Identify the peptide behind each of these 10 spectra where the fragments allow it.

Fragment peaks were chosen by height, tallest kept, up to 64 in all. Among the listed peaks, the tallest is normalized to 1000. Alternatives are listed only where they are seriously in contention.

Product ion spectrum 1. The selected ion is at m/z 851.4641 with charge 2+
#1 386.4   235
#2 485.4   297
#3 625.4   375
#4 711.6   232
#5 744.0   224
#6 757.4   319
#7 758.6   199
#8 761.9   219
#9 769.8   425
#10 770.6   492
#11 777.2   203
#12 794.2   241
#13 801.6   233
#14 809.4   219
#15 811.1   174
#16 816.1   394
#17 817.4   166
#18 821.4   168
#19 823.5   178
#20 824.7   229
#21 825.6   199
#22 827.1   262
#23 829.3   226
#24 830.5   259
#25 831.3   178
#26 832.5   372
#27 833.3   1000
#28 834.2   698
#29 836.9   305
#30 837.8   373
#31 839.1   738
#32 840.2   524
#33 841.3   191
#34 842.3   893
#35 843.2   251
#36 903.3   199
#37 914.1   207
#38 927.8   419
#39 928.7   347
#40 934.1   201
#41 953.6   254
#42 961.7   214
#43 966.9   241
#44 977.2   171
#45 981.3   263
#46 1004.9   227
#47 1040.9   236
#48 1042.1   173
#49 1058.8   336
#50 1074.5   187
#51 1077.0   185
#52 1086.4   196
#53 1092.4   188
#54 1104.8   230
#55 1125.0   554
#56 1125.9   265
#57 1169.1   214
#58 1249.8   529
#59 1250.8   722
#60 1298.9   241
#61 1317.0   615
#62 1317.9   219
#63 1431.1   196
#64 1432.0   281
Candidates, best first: unknown

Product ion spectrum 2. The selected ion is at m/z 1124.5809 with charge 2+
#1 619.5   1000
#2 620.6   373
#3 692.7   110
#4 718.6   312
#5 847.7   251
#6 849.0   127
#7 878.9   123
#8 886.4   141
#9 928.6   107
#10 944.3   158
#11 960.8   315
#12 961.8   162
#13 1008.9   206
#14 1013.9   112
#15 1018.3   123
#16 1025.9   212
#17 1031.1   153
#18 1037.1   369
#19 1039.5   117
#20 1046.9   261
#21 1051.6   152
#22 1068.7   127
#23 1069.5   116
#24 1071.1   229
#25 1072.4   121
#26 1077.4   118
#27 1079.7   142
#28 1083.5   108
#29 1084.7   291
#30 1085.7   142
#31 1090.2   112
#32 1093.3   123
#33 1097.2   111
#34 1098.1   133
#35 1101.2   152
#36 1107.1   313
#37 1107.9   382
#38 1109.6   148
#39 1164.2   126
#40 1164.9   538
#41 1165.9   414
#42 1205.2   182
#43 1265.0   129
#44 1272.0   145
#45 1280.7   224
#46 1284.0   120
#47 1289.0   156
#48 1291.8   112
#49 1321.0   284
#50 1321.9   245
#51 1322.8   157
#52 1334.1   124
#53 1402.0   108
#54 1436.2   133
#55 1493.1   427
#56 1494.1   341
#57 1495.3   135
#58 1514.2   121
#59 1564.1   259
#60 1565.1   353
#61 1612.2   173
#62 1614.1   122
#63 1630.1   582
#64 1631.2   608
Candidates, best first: {"LGQSADIAGDGVGFLEVPISFR": 0.99}
Elemental formula: C101H158N26O32
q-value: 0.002
Marked peaks: 619.5 = y5 | 620.6 = y5 13C | 718.6 = y6 or y13^2 | 847.7 = y7 | 928.6 = b10 | 960.8 = y8 | 961.8 = y8 13C | 1084.7 = b12 | 1085.7 = b12 13C | 1107.9 = y9 | 1164.9 = y10 | 1165.9 = y10 13C | 1289.0 = b14 | 1321.0 = y12 | 1321.9 = y12 13C | 1402.0 = b15 | 1493.1 = y14 | 1494.1 = y14 13C | 1564.1 = y15 | 1630.1 = b17 | 1631.2 = b17 13C

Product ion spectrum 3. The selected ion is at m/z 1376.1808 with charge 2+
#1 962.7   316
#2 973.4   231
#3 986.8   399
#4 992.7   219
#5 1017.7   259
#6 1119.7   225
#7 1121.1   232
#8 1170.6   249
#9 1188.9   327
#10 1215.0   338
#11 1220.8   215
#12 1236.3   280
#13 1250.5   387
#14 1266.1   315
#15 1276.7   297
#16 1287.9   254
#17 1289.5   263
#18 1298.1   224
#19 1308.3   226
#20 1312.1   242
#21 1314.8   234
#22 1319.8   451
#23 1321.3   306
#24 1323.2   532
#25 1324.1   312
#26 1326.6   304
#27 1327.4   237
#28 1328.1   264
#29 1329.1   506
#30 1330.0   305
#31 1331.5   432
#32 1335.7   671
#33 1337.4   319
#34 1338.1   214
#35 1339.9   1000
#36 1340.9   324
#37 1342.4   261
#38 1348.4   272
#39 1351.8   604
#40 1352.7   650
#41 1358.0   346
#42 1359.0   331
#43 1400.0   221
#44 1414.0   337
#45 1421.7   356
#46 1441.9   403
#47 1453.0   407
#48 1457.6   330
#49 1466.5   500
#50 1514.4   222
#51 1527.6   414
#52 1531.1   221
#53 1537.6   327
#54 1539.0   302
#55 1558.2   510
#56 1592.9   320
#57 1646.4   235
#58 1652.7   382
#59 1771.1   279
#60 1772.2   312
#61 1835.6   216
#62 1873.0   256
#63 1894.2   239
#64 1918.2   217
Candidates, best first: {"LAVPEIESAAPDSIHVTDATVDDTQR via the M+1 peak": 0.50}
Marked peaks: 1121.1 = y21^2 | 1220.8 = y11

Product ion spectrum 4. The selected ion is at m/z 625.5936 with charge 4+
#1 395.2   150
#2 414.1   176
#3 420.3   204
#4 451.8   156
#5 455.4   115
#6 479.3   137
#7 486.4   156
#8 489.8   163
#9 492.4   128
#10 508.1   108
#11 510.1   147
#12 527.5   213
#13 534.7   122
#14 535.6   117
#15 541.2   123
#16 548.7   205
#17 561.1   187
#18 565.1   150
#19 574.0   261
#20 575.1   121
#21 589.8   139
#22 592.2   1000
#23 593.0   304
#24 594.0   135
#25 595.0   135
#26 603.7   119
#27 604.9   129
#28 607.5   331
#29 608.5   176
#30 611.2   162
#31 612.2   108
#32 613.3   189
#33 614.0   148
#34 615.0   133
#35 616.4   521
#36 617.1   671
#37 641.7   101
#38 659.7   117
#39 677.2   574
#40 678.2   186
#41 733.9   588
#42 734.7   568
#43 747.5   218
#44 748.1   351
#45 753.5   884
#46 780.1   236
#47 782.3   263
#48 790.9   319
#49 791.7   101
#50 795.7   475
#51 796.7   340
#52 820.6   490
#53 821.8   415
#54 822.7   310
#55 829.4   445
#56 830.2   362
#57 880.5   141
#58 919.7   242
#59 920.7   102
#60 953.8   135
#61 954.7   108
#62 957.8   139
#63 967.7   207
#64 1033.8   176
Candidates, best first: {"LKPM[Oxidation]TNFALNLGPQHPAAHGVLR via the M+1 peak": 0.98}
Elemental formula: C112H180N34O29S
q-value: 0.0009
Organism: Selaginella moellendorffii
Marked peaks: 486.4 = b4 | 574.0 = b10^2 | 592.2 = y11^2 | 616.4 = b17^3 | 677.2 = y13^2 | 733.9 = y14^2 | 790.9 = y15^2 | 820.6 = y8

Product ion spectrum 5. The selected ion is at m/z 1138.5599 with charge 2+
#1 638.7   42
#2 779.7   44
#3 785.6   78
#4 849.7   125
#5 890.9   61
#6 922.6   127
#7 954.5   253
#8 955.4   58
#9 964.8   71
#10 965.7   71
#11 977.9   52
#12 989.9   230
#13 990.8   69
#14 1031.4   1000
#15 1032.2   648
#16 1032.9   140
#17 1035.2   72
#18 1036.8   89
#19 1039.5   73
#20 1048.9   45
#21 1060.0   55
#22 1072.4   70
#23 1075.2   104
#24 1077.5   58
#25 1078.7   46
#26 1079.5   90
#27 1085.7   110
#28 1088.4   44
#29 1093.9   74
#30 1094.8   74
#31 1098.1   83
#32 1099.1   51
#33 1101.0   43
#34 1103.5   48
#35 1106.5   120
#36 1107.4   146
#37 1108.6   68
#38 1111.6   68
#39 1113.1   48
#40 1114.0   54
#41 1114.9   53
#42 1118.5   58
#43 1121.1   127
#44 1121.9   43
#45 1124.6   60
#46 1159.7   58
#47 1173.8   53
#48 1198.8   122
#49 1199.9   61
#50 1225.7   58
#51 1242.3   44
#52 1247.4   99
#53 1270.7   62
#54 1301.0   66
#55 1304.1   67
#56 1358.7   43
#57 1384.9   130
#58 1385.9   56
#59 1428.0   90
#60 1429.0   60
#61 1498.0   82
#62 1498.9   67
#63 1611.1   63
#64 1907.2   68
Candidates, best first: {"GALQPAQILDASM[Oxidation]DPM[Dioxidation]LLMGR": 0.20, "GALQPAQILDASM[Oxidation]DPMLLM[Dioxidation]GR": 0.15}
Too few site-determining ions to place the modification firmly.
Marked peaks, taking the likeliest candidate: 638.7 = a7 | 779.7 = b8 | 849.7 = y7 | 964.8 = y8 | 1094.8 = y9-NH3 | 1111.6 = y9 | 1198.8 = y10 | 1199.9 = y10 13C | 1384.9 = y12 | 1385.9 = y12 13C | 1428.0 = b14 | 1429.0 = b14 13C | 1498.0 = y13 | 1498.9 = y13 13C | 1611.1 = y14 | 1907.2 = y17

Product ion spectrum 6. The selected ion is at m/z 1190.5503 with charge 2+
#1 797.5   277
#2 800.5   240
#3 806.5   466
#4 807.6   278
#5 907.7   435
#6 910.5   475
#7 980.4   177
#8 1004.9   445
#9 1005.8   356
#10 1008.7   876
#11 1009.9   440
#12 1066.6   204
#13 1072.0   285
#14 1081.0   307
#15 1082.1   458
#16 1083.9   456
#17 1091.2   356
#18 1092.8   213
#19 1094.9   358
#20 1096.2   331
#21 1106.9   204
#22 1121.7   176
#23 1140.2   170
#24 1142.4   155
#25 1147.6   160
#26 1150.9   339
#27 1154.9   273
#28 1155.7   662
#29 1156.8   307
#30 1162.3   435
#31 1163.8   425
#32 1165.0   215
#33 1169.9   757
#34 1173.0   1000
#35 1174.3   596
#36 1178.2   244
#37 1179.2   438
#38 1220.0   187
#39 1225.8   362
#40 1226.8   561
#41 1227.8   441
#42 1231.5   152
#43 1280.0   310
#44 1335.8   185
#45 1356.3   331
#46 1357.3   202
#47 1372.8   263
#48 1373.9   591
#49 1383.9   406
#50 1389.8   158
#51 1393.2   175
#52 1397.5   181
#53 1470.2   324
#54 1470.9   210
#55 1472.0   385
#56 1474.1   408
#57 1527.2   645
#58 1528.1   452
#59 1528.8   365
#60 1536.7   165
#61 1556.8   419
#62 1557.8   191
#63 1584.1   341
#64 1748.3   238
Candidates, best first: {"DFELEYLDEAFTTSNW[Dioxidation]IVR": 0.35}
Marked peaks: 797.5 = b6 | 806.5 = y6 | 807.6 = y6 13C | 907.7 = y7 | 910.5 = b7 | 1008.7 = y8 | 1155.7 = y9 | 1156.8 = y9 13C | 1226.8 = y10 | 1227.8 = y10 13C | 1372.8 = b11 | 1470.9 = y12 | 1556.8 = b13-H2O | 1557.8 = b13-H2O 13C | 1584.1 = y13

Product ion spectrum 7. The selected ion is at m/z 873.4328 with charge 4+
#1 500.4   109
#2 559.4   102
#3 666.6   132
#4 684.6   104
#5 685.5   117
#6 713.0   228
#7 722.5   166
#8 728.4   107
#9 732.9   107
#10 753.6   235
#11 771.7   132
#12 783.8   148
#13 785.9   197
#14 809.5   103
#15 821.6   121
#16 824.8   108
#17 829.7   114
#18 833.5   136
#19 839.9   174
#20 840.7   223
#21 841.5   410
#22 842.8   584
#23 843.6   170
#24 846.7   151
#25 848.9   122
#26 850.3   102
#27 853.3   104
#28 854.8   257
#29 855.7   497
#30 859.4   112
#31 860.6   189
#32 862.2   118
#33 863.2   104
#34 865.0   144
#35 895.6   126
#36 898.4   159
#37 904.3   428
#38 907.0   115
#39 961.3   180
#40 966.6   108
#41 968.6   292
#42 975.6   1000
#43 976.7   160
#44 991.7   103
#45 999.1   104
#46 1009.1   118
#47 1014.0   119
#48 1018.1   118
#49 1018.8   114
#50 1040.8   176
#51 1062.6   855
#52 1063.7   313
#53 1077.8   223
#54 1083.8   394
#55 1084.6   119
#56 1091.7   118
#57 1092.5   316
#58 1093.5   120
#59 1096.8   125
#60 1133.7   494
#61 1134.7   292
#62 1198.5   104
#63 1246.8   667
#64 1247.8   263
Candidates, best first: {"LEESEAARPEVASSNIQ[Deamidated]ITRPDPGTGPGAGAAGQR": 0.85, "LEESEAARPEVASSN[Deamidated]IQITRPDPGTGPGAGAAGQR": 0.10}
Too few site-determining ions to place the modification firmly.
Elemental formula: C144H236N46O55
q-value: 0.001
Organism: Selaginella moellendorffii
Marked peaks, taking the likeliest candidate: 500.4 = y12^2 | 559.4 = y6 | 685.5 = b13^2 | 785.9 = b15^2 | 839.9 = y18^2 | 841.5 = y10 | 842.8 = b16^2 | 904.3 = y19^2 | 907.0 = b17^2 | 961.3 = y20^2 | 1014.0 = b19^2 | 1018.1 = y21^2 | 1083.8 = y33^3 | 1092.5 = b20^2 | 1246.8 = b23^2

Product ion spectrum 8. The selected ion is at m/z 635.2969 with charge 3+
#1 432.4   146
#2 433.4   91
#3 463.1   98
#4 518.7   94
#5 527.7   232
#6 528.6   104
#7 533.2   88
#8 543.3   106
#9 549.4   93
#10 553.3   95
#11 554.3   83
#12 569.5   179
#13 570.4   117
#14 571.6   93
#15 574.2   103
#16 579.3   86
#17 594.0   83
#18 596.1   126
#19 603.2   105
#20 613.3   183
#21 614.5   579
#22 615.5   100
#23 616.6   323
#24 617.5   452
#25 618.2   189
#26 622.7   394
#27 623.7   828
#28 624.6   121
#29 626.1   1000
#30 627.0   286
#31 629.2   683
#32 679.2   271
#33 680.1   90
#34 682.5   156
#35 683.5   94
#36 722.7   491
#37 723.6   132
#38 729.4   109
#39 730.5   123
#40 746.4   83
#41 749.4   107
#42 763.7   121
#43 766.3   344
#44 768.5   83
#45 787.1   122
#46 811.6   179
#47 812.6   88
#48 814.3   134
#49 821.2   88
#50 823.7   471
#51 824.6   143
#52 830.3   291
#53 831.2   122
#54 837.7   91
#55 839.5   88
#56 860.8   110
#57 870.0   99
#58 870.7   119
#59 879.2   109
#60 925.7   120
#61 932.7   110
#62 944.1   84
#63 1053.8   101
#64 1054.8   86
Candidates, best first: {"QEDSSEYEATFAELRK via the M+1 peak": 0.99}
Elemental formula: C81H123N21O32
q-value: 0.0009
Marked peaks: 614.5 = y10^2 | 616.6 = y5 | 629.2 = prec-H2O^3 | 722.7 = y12^2 | 766.3 = y13^2 | 821.2 = b7-H2O | 823.7 = y14^2

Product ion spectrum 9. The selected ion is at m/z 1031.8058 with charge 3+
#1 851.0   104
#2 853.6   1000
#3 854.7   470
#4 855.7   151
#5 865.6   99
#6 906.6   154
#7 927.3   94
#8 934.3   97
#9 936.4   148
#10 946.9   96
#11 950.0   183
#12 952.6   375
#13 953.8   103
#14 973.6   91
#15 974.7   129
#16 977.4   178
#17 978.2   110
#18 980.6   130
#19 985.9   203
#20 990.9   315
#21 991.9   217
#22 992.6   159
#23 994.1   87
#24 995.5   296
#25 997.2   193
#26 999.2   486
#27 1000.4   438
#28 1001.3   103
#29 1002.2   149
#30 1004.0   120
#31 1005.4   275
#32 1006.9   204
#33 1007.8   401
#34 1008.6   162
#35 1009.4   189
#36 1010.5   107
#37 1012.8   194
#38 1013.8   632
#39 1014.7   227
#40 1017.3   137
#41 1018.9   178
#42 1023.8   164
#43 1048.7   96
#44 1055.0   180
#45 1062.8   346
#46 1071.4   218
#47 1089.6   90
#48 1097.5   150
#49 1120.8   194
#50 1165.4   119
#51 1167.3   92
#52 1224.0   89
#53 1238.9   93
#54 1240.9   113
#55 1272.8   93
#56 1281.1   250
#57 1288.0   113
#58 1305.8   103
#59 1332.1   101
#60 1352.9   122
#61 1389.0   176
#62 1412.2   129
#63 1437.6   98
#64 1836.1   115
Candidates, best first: {"ASSASEDIHENVEEEQTN[Deamidated]VAVPHEVSER": 0.40, "ASSASEDIHENVEEEQ[Deamidated]TNVAVPHEVSER": 0.25, "ASSASEDIHENVEEEQTNVAVPHEVSER via the M+1 peak": 0.05, "ASSASEDIHEN[Deamidated]VEEEQTNVAVPHEVSER": 0.05}
Marked peaks, taking the likeliest candidate: 853.6 = y7 | 854.7 = y7 13C | 927.3 = y16^2 | 952.6 = y8 | 953.8 = y8 13C | 977.4 = y17^2 or b18-H2O^2 | 1009.4 = b10-H2O | 1010.5 = b10-H2O 13C | 1071.4 = b20^2 | 1167.3 = y20^2 | 1224.0 = y21^2 | 1281.1 = y22^2 | 1389.0 = y24^2

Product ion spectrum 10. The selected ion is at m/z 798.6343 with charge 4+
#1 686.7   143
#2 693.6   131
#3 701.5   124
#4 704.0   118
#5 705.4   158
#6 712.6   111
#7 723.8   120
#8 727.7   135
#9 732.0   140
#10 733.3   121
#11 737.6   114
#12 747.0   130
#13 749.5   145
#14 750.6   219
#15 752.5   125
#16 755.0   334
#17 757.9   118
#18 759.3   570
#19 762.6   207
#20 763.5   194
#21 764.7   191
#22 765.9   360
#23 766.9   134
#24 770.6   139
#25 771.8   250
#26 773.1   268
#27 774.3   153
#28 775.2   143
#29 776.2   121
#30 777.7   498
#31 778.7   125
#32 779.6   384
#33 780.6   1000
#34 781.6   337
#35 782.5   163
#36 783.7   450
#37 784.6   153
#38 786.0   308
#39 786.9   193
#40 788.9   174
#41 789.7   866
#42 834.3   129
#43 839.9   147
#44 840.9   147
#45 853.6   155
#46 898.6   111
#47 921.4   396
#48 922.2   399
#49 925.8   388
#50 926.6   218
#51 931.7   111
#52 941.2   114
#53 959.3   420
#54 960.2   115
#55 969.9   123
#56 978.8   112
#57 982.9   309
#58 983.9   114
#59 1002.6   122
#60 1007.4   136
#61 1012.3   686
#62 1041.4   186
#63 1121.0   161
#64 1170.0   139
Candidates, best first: no peptide assigned

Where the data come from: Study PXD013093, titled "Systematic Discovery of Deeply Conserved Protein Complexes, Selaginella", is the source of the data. The specimen is from Selaginella moellendorffii. The protease here was trypsin. Spectrometer: Orbitrap Fusion Lumos. The fragment scans are low resolution (about ±0.5 m/z).